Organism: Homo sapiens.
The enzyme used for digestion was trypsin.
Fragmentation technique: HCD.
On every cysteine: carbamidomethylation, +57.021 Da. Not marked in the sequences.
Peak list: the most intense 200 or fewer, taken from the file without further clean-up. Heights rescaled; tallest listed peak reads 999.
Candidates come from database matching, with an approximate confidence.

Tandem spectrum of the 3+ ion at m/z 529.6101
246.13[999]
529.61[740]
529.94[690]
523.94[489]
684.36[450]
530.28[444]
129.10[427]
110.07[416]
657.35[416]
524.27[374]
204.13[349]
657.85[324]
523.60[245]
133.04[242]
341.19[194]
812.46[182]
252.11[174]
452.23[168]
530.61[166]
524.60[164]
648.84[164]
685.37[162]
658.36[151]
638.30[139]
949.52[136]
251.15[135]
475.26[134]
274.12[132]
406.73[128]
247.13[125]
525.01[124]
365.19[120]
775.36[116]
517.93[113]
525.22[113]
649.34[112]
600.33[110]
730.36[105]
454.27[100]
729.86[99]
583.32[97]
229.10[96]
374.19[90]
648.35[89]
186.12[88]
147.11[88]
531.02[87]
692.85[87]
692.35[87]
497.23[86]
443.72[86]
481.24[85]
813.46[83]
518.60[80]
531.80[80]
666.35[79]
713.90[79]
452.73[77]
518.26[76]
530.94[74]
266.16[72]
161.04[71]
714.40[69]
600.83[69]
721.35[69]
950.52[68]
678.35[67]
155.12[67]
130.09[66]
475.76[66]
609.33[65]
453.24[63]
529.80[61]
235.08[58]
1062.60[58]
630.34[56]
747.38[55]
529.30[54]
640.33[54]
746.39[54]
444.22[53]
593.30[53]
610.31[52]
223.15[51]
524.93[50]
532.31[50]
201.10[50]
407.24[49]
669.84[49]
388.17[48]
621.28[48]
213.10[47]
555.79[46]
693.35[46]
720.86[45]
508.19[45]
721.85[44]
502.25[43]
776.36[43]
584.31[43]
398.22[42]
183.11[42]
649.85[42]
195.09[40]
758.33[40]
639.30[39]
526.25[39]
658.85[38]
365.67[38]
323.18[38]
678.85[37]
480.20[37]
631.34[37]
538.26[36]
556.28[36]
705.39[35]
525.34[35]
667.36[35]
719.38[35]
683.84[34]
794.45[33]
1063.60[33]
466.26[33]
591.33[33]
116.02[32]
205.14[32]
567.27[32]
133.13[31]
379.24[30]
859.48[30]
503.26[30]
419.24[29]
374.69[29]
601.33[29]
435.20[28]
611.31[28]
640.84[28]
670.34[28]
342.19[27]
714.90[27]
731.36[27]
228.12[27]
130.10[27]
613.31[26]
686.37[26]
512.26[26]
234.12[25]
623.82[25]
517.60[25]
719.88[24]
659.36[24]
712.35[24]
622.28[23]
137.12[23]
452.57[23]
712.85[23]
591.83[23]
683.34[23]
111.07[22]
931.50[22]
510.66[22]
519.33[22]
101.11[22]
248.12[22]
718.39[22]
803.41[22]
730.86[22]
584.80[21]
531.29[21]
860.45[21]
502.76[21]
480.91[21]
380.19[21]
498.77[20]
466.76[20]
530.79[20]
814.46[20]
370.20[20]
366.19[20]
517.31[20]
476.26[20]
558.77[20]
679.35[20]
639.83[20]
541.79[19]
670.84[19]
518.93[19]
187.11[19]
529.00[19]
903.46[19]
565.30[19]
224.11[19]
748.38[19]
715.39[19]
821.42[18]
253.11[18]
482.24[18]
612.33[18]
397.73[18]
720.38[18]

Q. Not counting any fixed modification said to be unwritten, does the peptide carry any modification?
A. No, none.

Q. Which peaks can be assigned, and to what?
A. {"147.11": "y1", "204.13": "y2", "341.19": "y3", "454.27": "y4", "583.32": "y5", "684.36": "y6", "812.46": "y7", "406.73": "y7 2+", "949.52": "y8", "475.26": "y8 2+", "1062.60": "y9", "531.80": "y9 2+", "600.33": "y10 2+", "657.35": "y11 2+", "713.90": "y12 2+", "274.12": "b2", "388.17": "b3", "525.22": "b4", "638.30": "b5", "775.36": "b6", "903.46": "b7", "452.23": "b7 2+", "567.27": "b9 2+", "623.82": "b10 2+", "692.35": "b11 2+", "720.86": "b12 2+", "129.10": "y1-H2O", "130.09": "y1-NH3", "186.12": "y2-H2O", "187.11": "y2-NH3", "323.18": "y3-H2O", "565.30": "y5-H2O", "666.35": "y6-H2O", "794.45": "y7-H2O", "397.73": "y7-H2O 2+", "398.22": "y7-NH3 2+", "931.50": "y8-H2O", "466.26": "y8-H2O 2+", "591.33": "y10-H2O 2+", "648.35": "y11-H2O 2+", "648.84": "y11-NH3 2+", "705.39": "y12-NH3 2+", "508.19": "b4-NH3", "621.28": "b5-NH3", "758.33": "b6-NH3", "443.72": "b7-NH3 2+", "683.34": "b11-H2O 2+", "683.84": "b11-NH3 2+", "712.35": "b12-NH3 2+", "133.04": "a1", "246.13": "a2", "497.23": "a4", "610.31": "a5", "523.60": "precursor-H2O 3+", "523.94": "precursor-NH3 3+", "529.61": "precursor 3+", "195.09": "int. HG", "223.15": "int. HL-CO", "224.11": "int. NH-CO", "251.15": "int. HL", "252.11": "int. NH", "266.16": "int. HK", "365.19": "int. INH", "379.24": "int. LHK", "380.19": "int. ELH", "481.24": "int. TELH", "502.25": "int. NHLH", "101.11": "Imm-K", "110.07": "Imm-H", "111.07": "Imm-H iso1", "130.10": "y1-H2O iso1", "205.14": "y2 iso1", "247.13": "a2 iso1", "253.11": "int. NH iso1", "342.19": "y3 iso1", "366.19": "int. INH iso1", "407.24": "y7 2+ iso1", "444.22": "b7-NH3 2+ iso1", "452.73": "b7 2+ iso1", "453.24": "b7 2+ iso2", "466.76": "y8-H2O 2+ iso1", "475.76": "y8 2+ iso1", "482.24": "int. TELH iso1", "503.26": "int. NHLH iso1", "524.27": "precursor-NH3 3+ iso1", "524.60": "precursor-NH3 3+ iso2", "524.93": "precursor-NH3 3+ iso3", "529.94": "precursor 3+ iso1", "530.28": "precursor 3+ iso2", "530.61": "precursor 3+ iso3", "532.31": "y9 2+ iso1", "591.83": "y10-H2O 2+ iso1", "600.83": "y10 2+ iso1", "601.33": "y10 2+ iso2", "611.31": "a5 iso1", "622.28": "b5-NH3 iso1", "639.30": "b5 iso1", "649.34": "y11-NH3 2+ iso1", "649.85": "y11-NH3 2+ iso2", "657.85": "y11 2+ iso1", "658.36": "y11 2+ iso2", "658.85": "y11 2+ iso3", "667.36": "y6-H2O iso1", "685.37": "y6 iso1", "686.37": "y6 iso2", "692.85": "b11 2+ iso1", "693.35": "b11 2+ iso2", "712.85": "b12-NH3 2+ iso1", "714.40": "y12 2+ iso1", "714.90": "y12 2+ iso2", "715.39": "y12 2+ iso3", "721.35": "b12 2+ iso1", "721.85": "b12 2+ iso2", "776.36": "b6 iso1", "813.46": "y7 iso1", "814.46": "y7 iso2", "950.52": "y8 iso1", "1063.60": "y9 iso1"}

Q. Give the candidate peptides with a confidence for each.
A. CINHLHKTELHGK (confidence 0.99)

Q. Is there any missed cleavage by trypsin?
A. 1 missed, following K7.